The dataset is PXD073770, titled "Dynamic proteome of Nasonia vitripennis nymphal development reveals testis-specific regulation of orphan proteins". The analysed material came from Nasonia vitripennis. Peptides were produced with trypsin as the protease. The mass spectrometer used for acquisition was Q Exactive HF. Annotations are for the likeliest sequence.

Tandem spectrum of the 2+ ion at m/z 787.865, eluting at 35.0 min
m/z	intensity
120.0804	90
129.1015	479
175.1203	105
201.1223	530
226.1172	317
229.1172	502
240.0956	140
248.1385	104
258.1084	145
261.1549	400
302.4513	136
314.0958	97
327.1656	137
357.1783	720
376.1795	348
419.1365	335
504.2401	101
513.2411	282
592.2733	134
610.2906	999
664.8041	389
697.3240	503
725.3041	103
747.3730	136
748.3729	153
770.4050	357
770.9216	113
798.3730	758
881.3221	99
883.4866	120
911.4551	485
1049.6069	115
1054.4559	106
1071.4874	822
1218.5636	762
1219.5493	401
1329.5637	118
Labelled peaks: Imm-F at 120.0804, y1-H2O at 129.1015, a2 at 201.1223, b2 at 229.1172, int(EQ-H2O) at 240.0956, int(EQ) at 258.1084, y2 at 261.1549, b3 at 357.1783, y3 at 376.1795, b4 at 504.2401, y4 at 513.2411, y5-H2O at 592.2733, y5 at 610.2906, y11-H2O²⁺ at 664.8041, y6 at 697.3240, y7 at 798.3730, y8 at 911.4551, y9-NH3 at 1054.4559, y9 at 1071.4874, y10 at 1218.5636
Peptide: VEQFC(cam)LTSPHDNK, confident, 99%
Chemical formula: C67H103N19O23S
Monoisotopic mass: 1573.7195 Da
Intensity explained: 75%
Backbone bonds with an ion: 10 of 12
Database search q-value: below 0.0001
Observed mass: 1573.715 Da